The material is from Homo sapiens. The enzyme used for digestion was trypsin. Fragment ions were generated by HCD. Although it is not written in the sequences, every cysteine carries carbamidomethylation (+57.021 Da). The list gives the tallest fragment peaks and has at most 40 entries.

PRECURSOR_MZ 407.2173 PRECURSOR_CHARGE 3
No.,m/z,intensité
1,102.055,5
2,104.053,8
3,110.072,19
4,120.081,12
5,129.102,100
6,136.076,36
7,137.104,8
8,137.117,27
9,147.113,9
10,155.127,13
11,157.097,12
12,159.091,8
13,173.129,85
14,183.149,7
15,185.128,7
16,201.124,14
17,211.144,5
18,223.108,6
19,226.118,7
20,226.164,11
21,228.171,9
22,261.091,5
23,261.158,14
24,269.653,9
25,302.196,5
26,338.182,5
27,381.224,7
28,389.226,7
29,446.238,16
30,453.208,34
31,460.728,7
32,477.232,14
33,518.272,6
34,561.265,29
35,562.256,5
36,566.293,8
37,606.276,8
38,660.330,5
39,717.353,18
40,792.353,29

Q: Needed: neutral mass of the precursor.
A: Evaluating 3 × (m/z − 1.00728) gives 1218.630 Da.

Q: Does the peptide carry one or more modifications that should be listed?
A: None.

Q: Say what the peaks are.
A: 147.113 -> y1 +K | 261.158 -> y2 +N | 477.232 -> y4 +SE | 606.276 -> y5 +E | 792.353 -> y6 +W | 460.728 -> y7^2 +K | 201.124 -> b2 +SL | 129.102 -> y1-H2O | 173.129 -> a2 | 102.055 -> Imm-E | 159.091 -> Imm-W

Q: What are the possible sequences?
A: SLVKWESENK
Conf.: near certain, 99%
Competing matches: n/a

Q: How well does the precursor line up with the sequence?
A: The calculated m/z is 407.2154, so the error is +4.6 ppm.

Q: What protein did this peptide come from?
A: Cellular retinoic acid-binding protein 2 (CRABP2, P29373), residues 84 to 93.